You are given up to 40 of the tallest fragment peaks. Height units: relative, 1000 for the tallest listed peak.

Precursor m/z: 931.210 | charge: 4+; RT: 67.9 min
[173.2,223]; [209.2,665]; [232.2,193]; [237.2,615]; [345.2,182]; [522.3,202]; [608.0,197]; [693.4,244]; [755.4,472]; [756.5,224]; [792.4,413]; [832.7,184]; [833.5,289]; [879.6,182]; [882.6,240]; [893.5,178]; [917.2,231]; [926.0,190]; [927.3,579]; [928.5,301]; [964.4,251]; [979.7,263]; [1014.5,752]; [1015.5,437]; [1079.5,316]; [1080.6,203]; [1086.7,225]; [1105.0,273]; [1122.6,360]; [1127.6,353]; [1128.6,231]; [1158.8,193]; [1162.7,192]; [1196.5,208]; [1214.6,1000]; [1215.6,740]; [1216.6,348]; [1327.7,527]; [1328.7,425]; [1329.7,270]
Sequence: HVGDLGNVTADKDGVADVSIEDSVISLSGDHC[+57.0215]IIGR selected as M+1 (prob. 85%); else other (prob. 15%)
Monoisotopic mass: 3719.8061 Da; Backbone bonds with an ion: 20 of 35
Fragment ions: y3^2 (173.2), a2 (209.2), y2 (232.2), b2 (237.2), y3 (345.2), b5 (522.3), y11^2 (608.0), b7 (693.4), y6 (755.4), y6 iso1 (756.5), b8 (792.4), y16^2 (879.6), b18^2 (882.6), b9 (893.5), b19-18^2 (917.2), b19^2 (926.0), y8 (927.3), y8 iso1 (928.5), b10 (964.4), y18^2 (979.7), y9 (1014.5), y9 iso1 (1015.5), b11 (1079.5), b11 iso1 (1080.6), y20^2 (1086.7), b22^2 or y32^3 (1105.0), y21^2 (1122.6), y10 (1127.6), y10 iso1 (1128.6), y22-18^2 or y34^3 (1162.7), y11-18 (1196.5), y11 (1214.6), y11 iso1 (1215.6), y12 (1327.7), y12 iso1 (1328.7)

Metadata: Organism: Homo sapiens. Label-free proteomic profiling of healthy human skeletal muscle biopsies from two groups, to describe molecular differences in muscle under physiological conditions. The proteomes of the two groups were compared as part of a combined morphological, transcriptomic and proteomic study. Sample details: material: skeletal muscle biopsy; clinical group: healthy (no neuromuscular disorder); extract: whole tissue protein lysate, tryptic digest. The enzyme used for digestion was trypsin. The fragmentation method was HCD, and the measurements were made on Orbitrap Fusion Lumos. Fragment masses are of low resolution, good to about 0.5 m/z.